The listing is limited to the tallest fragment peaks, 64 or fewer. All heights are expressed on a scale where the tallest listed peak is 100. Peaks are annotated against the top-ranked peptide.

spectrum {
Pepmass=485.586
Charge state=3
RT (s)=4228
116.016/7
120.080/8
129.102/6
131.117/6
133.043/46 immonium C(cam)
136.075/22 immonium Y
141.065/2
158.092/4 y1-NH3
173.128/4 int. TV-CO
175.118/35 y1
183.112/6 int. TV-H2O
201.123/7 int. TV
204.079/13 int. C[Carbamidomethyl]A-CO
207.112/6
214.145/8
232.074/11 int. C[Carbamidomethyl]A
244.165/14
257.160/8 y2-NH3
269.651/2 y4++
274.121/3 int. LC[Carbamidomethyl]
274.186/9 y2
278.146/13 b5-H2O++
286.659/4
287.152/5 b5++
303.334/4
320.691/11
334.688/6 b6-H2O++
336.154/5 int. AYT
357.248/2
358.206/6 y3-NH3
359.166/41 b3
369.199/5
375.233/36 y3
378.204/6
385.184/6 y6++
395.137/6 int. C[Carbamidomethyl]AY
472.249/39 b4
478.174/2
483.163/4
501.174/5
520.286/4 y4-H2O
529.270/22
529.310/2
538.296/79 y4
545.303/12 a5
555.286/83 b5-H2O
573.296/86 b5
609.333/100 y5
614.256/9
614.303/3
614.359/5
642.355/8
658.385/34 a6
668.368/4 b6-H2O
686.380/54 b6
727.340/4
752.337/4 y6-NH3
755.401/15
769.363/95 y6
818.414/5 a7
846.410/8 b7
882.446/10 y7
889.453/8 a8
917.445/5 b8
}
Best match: RSN[Deamidated]LTLC[Carbamidomethyl]AYTVR [good]
Calculated monoisotopic mass: 1453.7347 Da; Share of listed intensity explained: 85%; From protein: Mucin-4 (MUC4, A0A2B4RR96); Location: 2327-2338; Neutral mass: 1453.736 Da; Residues whose order the peaks leave open: R1-N3

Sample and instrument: Protease used: trypsin. Spectra were acquired on Q Exactive HF.